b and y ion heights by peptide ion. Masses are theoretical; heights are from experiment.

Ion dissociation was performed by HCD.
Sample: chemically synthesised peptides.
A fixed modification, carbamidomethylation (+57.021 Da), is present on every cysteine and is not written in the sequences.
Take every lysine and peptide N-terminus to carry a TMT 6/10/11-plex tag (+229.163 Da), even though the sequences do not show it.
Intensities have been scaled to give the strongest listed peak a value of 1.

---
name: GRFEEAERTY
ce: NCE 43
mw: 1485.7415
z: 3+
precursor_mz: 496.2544
mz: [182.081, 222.150, 283.129, 287.192, 295.684, 360.206, 424.727, 439.230, 460.245, 524.767, 568.273, 639.310, 768.352, 848.446, 897.395, 1044.463, 1048.526]
intensity: [0.62, 0.64, 0.29, 0.29, 0.07, 0.52, 0.83, 0.51, 0.52, 1.00, 0.35, 0.81, 0.55, 0.09, 0.19, 0.13, 0.06]
annotation: ["y1", "b2++", "y2", "b1", "b3++", "b4++", "b5++", "y3", "b6++", "b7++", "y4", "y5", "y6", "b5", "y7", "y8", "b7"]

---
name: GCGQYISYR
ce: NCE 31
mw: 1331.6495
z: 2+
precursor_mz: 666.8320
mz: [175.119, 287.192, 338.182, 425.214, 447.222, 504.244, 538.298, 632.302, 701.362, 795.366, 886.442, 908.450, 995.482, 1046.472, 1158.545]
intensity: [0.75, 0.09, 0.10, 0.12, 0.13, 0.10, 0.08, 0.54, 0.09, 1.00, 0.19, 0.77, 0.59, 0.19, 0.43]
annotation: ["y1", "b1", "y2", "y3", "b2", "b3", "y4", "b4", "y5", "b5", "y7", "b6", "b7", "y8", "b8"]

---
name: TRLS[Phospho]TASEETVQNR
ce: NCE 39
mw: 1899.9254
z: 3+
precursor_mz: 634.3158
mz: [175.119, 244.163, 258.648, 289.162, 300.705, 309.172, 331.218, 384.204, 417.220, 434.728, 470.247, 481.731, 487.319, 513.763, 516.289, 578.284, 600.403, 617.337, 642.805, 746.379, 767.401, 806.893, 875.422, 962.454, 1033.491, 1134.539]
intensity: [0.88, 1.00, 0.03, 0.25, 0.19, 0.03, 0.07, 0.09, 0.52, 0.08, 0.07, 0.02, 0.06, 0.03, 0.39, 0.08, 0.04, 0.91, 0.14, 0.54, 0.03, 0.06, 0.30, 0.58, 0.18, 0.19]
annotation: ["y1", "b2++", "y4++", "y2", "b3++", "y5++", "b1", "b4++", "y3", "b5++", "b6++", "y8++", "b2", "b7++", "y4", "b8++", "b3", "y5", "b9++", "y6", "b4", "b12++", "y7", "y8", "y9", "y10"]

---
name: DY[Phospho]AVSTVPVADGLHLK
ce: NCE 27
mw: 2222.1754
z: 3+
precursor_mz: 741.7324
mz: [313.713, 345.197, 370.255, 376.276, 398.766, 456.279, 489.360, 491.798, 589.858, 626.419, 659.264, 689.916, 739.503, 758.332, 796.524, 845.364, 867.919, 911.551, 924.461, 946.412, 982.588, 1045.480, 1081.657, 1178.709, 1241.602, 1427.666, 1597.771]
intensity: [0.40, 0.03, 0.05, 0.35, 0.59, 0.12, 0.30, 0.12, 1.00, 0.33, 0.02, 0.03, 0.03, 0.11, 0.09, 0.03, 0.17, 0.07, 0.11, 0.06, 0.07, 0.24, 0.02, 0.19, 0.02, 0.08, 0.04]
annotation: ["y3++", "b1", "y4++", "y1", "y5++", "y6++", "y2", "y7++", "y9++", "y3", "b3", "y11++", "y4", "b4", "y5", "b5", "b14++", "y6", "b15++", "b6", "y7", "b7", "y8", "y9", "b9", "b11", "b13"]

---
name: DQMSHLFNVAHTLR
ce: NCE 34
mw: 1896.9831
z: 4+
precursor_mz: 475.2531
mz: [175.119, 263.658, 288.203, 299.177, 345.197, 348.711, 389.251, 403.228, 414.697, 432.239, 471.239, 473.256, 479.267, 526.310, 535.809, 544.773, 597.347, 601.795, 604.296, 647.854, 651.329, 686.848, 691.328, 696.415, 810.458, 828.387, 957.526, 1070.611]
intensity: [0.19, 0.29, 0.11, 0.04, 0.14, 0.03, 0.58, 0.07, 0.61, 0.03, 0.62, 0.44, 0.12, 0.81, 0.11, 0.32, 0.40, 1.00, 0.23, 0.03, 0.29, 0.08, 0.42, 0.10, 0.13, 0.12, 0.11, 0.04]
annotation: ["y1", "y4++", "y2", "y5++", "b1", "y6++", "y3", "y10+++", "b5++", "y11+++", "b6++", "b2", "y8++", "y4", "y9++", "b7++", "y5", "b8++", "b3", "y11++", "b9++", "b10++", "b4", "y6", "y7", "b5", "y8", "y9"]

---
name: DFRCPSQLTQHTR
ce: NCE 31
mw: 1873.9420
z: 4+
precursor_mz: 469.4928
mz: [175.119, 207.116, 271.146, 276.167, 321.670, 324.687, 345.197, 404.702, 413.226, 442.241, 492.266, 496.745, 510.925, 534.283, 541.284, 560.774, 617.316, 642.332, 667.840, 731.869, 755.416, 883.474, 1120.541]
intensity: [0.22, 0.11, 0.02, 0.19, 0.06, 0.05, 0.36, 0.15, 0.46, 0.04, 0.02, 0.34, 0.11, 0.05, 0.38, 1.00, 0.31, 0.35, 0.16, 0.11, 0.08, 0.02, 0.01]
annotation: ["y1", "y3++", "y4++", "y2", "y5++", "b3++", "b1", "b4++", "y3", "y7++", "b2", "b6++", "y12+++", "y9++", "y4", "b7++", "b8++", "y5", "b9++", "b10++", "y6", "y7", "b7"]

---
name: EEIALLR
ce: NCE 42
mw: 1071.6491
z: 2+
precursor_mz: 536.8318
mz: [175.119, 288.203, 359.213, 401.287, 472.324, 488.255, 585.408, 601.339, 672.377, 714.451, 785.461]
intensity: [1.00, 0.07, 0.15, 0.05, 0.05, 0.36, 0.10, 0.29, 0.50, 0.08, 0.14]
annotation: ["y1", "y2", "b1", "y3", "y4", "b2", "y5", "b3", "b4", "y6", "b5"]

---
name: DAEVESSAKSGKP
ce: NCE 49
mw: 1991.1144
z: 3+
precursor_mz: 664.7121
mz: [116.071, 345.197, 416.234, 473.328, 487.824, 523.342, 530.350, 545.277, 610.374, 617.382, 644.345, 688.377, 760.404, 773.388, 860.420, 947.452, 1018.489]
intensity: [0.02, 1.00, 0.40, 0.08, 0.02, 0.01, 0.08, 0.90, 0.02, 0.14, 0.25, 0.03, 0.01, 0.21, 0.10, 0.07, 0.04]
annotation: ["y1", "b1", "b2", "y2", "y5++", "y6++", "y3", "b3", "y8++", "y4", "b4", "b9++", "b11++", "b5", "b6", "b7", "b8"]

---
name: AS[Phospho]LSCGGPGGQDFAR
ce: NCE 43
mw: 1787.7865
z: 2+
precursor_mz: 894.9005
mz: [175.119, 246.156, 301.207, 393.224, 468.206, 508.251, 693.331, 847.406, 904.427, 961.449, 1121.479, 1208.511, 1321.595]
intensity: [0.65, 0.11, 0.40, 1.00, 0.02, 0.09, 0.04, 0.11, 0.07, 0.11, 0.06, 0.09, 0.04]
annotation: ["y1", "y2", "b1", "y3", "b2", "y4", "y6", "y8", "y9", "y10", "y11", "y12", "y13"]